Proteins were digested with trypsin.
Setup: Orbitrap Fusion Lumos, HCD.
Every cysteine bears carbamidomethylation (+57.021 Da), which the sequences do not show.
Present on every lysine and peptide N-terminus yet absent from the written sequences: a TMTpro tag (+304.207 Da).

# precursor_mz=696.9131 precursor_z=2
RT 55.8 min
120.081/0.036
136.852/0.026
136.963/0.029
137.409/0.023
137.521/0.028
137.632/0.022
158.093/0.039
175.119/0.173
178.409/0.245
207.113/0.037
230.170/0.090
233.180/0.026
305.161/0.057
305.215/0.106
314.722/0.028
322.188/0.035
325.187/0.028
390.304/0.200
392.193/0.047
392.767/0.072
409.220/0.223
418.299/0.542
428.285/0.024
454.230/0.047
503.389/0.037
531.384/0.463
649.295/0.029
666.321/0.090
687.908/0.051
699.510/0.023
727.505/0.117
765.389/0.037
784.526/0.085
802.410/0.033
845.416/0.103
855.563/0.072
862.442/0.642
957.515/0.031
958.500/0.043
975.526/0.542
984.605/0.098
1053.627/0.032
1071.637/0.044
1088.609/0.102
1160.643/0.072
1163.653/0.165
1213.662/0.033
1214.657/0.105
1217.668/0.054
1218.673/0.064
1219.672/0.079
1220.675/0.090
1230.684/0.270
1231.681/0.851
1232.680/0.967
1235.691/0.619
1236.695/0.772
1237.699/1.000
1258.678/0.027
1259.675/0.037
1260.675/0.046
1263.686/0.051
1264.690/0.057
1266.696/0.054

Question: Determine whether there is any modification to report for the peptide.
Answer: No, nothing to report.

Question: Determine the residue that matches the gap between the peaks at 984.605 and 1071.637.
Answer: Gap of 87.032 observed, consistent with residue mass 87.032 for serine (S).

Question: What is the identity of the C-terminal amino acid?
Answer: R = arginine.

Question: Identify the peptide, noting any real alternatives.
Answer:
* ILPVGAESFR	almost certain, 99%

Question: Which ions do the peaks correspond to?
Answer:
- 120.081: imm F
- 158.093: y1-NH3
- 175.119: y1
- 305.161: y2-NH3
- 305.215: tag ion
- 322.188: y2
- 325.187: int(PVGA)
- 390.304: a1
- 392.193: y3-NH3
- 409.220: y3
- 418.299: b1
- 454.230: int(PVGAE)
- 503.389: a2
- 531.384: b2
- 649.295: y6-NH3
- 666.321: y6
- 687.908: p-H2O++
- 699.510: a4
- 727.505: b4
- 765.389: y7
- 784.526: b5
- 845.416: y8-NH3
- 855.563: b6
- 862.442: y8
- 957.515: y9-H2O
- 958.500: y9-NH3
- 975.526: y9
- 984.605: b7
- 1053.627: b8-H2O
- 1071.637: b8

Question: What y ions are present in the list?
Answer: y1, y2, y3, y6, y7, y8 and y9.

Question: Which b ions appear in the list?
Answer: b1, b2, b4, b5, b6, b7 and b8.

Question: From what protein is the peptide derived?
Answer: Gamma-enolase (ENO2, P09104), residues 170 to 179.

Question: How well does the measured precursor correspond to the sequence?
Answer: Using the theoretical m/z of 696.9121, one obtains an error of +1.4 ppm.